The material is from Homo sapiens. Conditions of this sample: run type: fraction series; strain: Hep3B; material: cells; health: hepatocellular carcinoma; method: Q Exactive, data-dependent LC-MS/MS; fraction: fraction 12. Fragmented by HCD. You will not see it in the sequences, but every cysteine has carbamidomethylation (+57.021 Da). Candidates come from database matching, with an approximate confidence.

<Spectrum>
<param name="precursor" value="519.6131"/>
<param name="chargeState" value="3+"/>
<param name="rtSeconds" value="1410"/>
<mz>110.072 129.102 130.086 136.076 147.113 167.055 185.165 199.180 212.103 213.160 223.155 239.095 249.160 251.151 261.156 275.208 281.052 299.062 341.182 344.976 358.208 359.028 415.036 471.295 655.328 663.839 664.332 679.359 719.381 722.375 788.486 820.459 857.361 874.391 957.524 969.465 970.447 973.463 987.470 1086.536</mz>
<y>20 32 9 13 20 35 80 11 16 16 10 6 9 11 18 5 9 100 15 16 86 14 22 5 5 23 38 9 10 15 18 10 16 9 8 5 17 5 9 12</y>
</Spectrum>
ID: LVQCVHSVYIPNK
Confidence: high, 98%
Competing matches: none
Mods: only the fixed ones
Monoisotopic mass: 1555.8181 Da
Precursor error: -0.4 ppm
Backbone bonds with an ion: 8 of 12
From protein: Spermatogenesis-associated protein 20 (SPATA20, Q8TB22)
Location: 718-730
Species: Homo sapiens
Order not fixed by the main ion series: Q3-V5, S7-Y9
Peak labels: 110.072 imm H; 129.102 y1-H2O; 130.086 y1-NH3; 136.076 imm Y; 147.113 y1; 185.165 a2; 212.103 internal PN; 213.160 b2; 261.156 y2; 341.182 y3-NH3; 358.208 y3; 471.295 y4; 663.839 y11-H2O++; 664.332 y11-NH3++; 722.375 y12++; 820.459 y7; 957.524 y8; 1086.536 b9